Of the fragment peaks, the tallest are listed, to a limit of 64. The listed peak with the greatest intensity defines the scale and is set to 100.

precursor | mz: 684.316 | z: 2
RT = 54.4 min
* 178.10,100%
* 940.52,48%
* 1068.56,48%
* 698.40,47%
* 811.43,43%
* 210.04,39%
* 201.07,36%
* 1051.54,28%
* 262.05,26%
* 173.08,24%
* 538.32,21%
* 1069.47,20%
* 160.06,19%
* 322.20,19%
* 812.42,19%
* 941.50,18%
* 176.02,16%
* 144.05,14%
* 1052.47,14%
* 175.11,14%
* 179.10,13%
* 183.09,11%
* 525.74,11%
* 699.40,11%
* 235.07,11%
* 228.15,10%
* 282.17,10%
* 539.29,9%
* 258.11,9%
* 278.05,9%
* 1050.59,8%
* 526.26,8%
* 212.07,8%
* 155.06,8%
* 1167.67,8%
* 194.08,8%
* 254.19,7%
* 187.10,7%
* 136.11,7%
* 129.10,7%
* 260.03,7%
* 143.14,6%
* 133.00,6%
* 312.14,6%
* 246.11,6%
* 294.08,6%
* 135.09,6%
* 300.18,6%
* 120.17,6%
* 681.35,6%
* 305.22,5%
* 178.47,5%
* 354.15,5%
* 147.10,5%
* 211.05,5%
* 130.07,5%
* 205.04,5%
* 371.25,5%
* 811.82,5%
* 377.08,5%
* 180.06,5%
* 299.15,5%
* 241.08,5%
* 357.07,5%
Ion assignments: y7 = 940.52 | y8 = 1068.56 | y5 = 698.40 | y6 = 811.43 | b2 = 201.07 | y8-NH3 = 1051.54 | a2 = 173.08 | y4 = 538.32 | y8 iso1 = 1069.47 | y2 = 322.20 | y7 iso1 = 941.50 | y8-NH3 iso1 = 1052.47 | y1 = 175.11 | b2-H2O = 183.09 | y8-H2O++ = 525.74 | y5 iso1 = 699.40 | b3-H2O = 282.17 | y8-H2O = 1050.59 | y9 = 1167.67 | b3 = 300.18 | immonium F = 120.17 | y5-NH3 = 681.35 | y2-NH3 = 305.22
Likeliest peptide: EAVQELC(+57.02)SEFR (confident)
Elemental formula: C57H90N16O21S
Share of listed intensity explained: 50%
Cleavages seen: 8 of 10
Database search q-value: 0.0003
Neutral mass: 1366.617 Da
Order not fixed by the main ion series: E1-A2, S8-E9

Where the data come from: The proteins underwent trypsin digestion. Frag. method: HCD. Fragment tolerance: 0.5 m/z.